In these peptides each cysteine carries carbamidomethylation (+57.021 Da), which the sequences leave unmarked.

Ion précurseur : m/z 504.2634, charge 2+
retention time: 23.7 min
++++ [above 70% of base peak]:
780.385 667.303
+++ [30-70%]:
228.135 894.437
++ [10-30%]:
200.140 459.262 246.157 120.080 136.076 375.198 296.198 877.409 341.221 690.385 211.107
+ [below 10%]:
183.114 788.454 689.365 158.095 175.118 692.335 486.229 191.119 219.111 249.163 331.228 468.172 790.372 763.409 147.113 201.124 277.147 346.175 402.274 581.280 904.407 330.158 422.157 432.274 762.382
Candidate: LNLYEEAR
Match confidence: 0.99
PTMs: none
Calculated monoisotopic mass: 1006.5084 Da
Precursor error: +3.9 ppm
Cleavages seen: 6 of 7
Assigned peaks: 175.118 -> y1; 246.157 -> y2; 375.198 -> y3; 667.303 -> y5; 780.385 -> y6; 894.437 -> y7; 228.135 -> b2; 341.221 -> b3; 158.095 -> y1-NH3; 486.229 -> y4-H2O; 762.382 -> y6-H2O; 877.409 -> y7-NH3; 211.107 -> b2-NH3; 200.140 -> a2; 422.157 -> int. YEE; 136.076 -> imm Y

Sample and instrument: This sample is of Cicer arietinum origin. Phosphoproteome study of chickpea seeds across three sequential developmental phases (nutrient synthesis, accumulation and utilization), spanning the photoheterotrophic developing seed to mature and germinating seeds. TiO2-enriched phosphopeptides from each phase were analysed in triplicate. enzyme=trypsin. These spectra were measured on TripleTOF 6600.